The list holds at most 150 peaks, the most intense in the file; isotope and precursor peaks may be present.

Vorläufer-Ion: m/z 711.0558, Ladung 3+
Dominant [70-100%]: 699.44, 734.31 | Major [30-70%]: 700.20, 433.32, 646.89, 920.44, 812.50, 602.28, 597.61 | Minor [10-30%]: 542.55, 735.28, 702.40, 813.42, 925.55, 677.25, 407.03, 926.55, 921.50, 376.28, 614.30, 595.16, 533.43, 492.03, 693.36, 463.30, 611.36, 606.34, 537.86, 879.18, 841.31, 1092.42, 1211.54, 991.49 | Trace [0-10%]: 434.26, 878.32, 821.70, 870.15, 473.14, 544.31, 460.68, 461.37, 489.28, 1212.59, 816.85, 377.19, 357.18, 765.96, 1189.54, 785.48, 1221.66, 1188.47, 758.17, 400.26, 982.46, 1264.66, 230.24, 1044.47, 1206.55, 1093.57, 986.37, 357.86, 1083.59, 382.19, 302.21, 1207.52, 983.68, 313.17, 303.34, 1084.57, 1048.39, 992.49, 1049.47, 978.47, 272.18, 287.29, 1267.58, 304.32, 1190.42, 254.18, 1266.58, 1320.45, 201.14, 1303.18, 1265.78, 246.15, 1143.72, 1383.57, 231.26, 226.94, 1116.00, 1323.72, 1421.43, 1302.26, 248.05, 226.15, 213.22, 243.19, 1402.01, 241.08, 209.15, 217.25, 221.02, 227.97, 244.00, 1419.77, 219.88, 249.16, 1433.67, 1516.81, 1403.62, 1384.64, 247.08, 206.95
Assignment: (tmt)-GNNVVVLGTQWGDEGK(tmt) (prob. 99%)
Modified residues: a TMT 6/10/11-plex tag on the N-terminus and a TMT 6/10/11-plex tag on K16
Calculated mass: 2130.1475 Da
Precursor error: -0.9 ppm
Intensity explained: 59%
Backbone bonds with an ion: 12 of 15
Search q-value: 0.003
Organism: Escherichia coli
Measured neutral mass: 2130.146 Da
Residues the ladder does not order: N2-V4
Ion assignments:
m/z 376.28: y1
m/z 433.32: y2
m/z 677.25: y4
m/z 734.31: y5
m/z 920.44: y6
m/z 460.68: y6^2+
m/z 1048.39: y7
m/z 1206.55: y9
m/z 287.29: b1
m/z 614.30: b4
m/z 812.50: b6
m/z 925.55: b7
m/z 463.30: b7^2+
m/z 982.46: b8
m/z 492.03: b8^2+
m/z 1083.59: b9
m/z 542.55: b9^2+
m/z 1211.54: b10
m/z 606.34: b10^2+
m/z 699.44: b11^2+
m/z 785.48: b13^2+
m/z 878.32: b15^2+
m/z 544.31: y3-H2O
m/z 1189.54: y9-NH3
m/z 533.43: b9-H2O^2+
m/z 597.61: b10-H2O^2+
m/z 377.19: y1 13C
m/z 434.26: y2 13C
m/z 735.28: y5 13C
m/z 813.42: b6 13C
m/z 921.50: y6 13C
m/z 1084.57: b9 13C
m/z 1190.42: y9-NH3 13C
m/z 1207.52: y9 13C
m/z 1212.59: b10 13C

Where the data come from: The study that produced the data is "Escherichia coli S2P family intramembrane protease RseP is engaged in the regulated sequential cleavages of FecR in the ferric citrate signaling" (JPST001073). The origin of the sample is Escherichia coli. The study searched for new substrates and physiological roles of the E. coli intramembrane protease RseP. Membrane fractions from a ΔrseA ΔrseP strain expressing wild-type RseP or the proteolytically inactive RseP(E23Q) (three biological replicates each) were compared by TMT 6-plex quantitative proteomics. Experimental condition: strain: K-12 ΔrseA ΔrseP (KK377); material: cells; extract: membrane fraction; medium: L broth with 0.4% glucose, 1 mM IPTG, 1 mM cAMP; time: mid-log phase; method: TMT 6-plex, SPS-MS3, Orbitrap Fusion Lumos, CID ion trap MS2; tmt channels: RseP wild type and RseP(E23Q) mutant, 3 replicates each. Protease for the digest: trypsin. Fragments were measured at unit resolution, so match them within 0.5 m/z.